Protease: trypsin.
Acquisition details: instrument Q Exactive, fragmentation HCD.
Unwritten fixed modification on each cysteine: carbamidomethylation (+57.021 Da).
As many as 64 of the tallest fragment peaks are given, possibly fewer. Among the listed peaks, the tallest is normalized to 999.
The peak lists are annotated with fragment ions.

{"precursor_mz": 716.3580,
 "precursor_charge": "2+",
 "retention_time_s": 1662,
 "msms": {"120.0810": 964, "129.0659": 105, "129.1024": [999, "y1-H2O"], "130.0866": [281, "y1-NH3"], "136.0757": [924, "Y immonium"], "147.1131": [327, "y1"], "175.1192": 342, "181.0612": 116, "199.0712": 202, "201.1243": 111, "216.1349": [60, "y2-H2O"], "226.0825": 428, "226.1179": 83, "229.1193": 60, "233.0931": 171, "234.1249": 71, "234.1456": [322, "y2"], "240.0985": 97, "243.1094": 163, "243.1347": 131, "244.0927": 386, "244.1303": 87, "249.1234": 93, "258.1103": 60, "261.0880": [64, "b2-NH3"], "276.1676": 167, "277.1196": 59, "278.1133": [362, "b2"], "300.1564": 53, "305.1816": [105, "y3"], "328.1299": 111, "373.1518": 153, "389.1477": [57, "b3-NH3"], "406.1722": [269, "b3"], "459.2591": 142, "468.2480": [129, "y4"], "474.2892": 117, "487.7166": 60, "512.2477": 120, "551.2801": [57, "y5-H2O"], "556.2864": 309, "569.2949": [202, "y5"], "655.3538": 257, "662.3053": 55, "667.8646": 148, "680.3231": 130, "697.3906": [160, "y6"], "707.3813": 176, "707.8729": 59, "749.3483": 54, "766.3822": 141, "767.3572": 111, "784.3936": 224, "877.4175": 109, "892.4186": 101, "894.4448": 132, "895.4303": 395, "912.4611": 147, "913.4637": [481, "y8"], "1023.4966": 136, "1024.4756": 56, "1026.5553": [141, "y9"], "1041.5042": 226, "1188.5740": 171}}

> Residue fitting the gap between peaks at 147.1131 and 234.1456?
The gap comes to 87.0325. The residue that fits is serine (S), residue mass 87.0320.

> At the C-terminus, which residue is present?
Lysine (K).

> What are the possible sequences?
YNQITDKTYASK (confidence 0.99)

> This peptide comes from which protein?
Lipoprotein, putative (TDE_1656, Q73M54), residues 377 to 388.

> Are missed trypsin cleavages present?
Missed sites: 1, after K7.

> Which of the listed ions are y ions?
y1, y2, y3, y4, y5, y6, y8 and y9.

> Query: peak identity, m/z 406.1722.
The ion b3 gives the peak at m/z 406.1722; it corresponds to the first 3 residues (YNQ), charge 1+.